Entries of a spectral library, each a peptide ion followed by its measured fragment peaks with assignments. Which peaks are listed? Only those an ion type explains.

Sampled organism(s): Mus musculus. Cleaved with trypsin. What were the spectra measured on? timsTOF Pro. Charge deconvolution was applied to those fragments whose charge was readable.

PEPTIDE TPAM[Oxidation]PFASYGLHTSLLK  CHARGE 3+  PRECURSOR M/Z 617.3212
199.1079	6	b2
260.1945	6	y2
270.1436	13	b3
316.1318	17	internal PAM[Oxidation]
353.1814	7	b4-CH4SO
403.1965	9	internal PFAS
417.1796	17	b4
439.2296	6	internal LHTS
566.2626	15	internal PFASY
661.3018	10	b6
680.4017	8	y6-H2O
698.4157	55	y6
732.3396	6	b7
801.3591	11	b8-H2O
811.5010	17	y7
819.3688	10	b8
868.5237	51	y8
1031.5819	19	y9
1118.6180	10	y10
1152.5353	6	b11
1189.6558	21	y11
1336.7205	38	y12
1390.6470	20	b13
1433.7745	100	y13
1449.6852	7	a14
1459.6508	7	b14-H2O
1477.6687	21	b14
1516.8147	18	y14-CH4SO
1572.7476	22	b15-H2O
1580.8073	28	y14
1651.8385	8	y15
1684.8954	10	y16-CH4SO
1731.8875	17	y16-NH3
1748.9011	55	y16
1849.9417	59	precursor
Probability correct: 0.99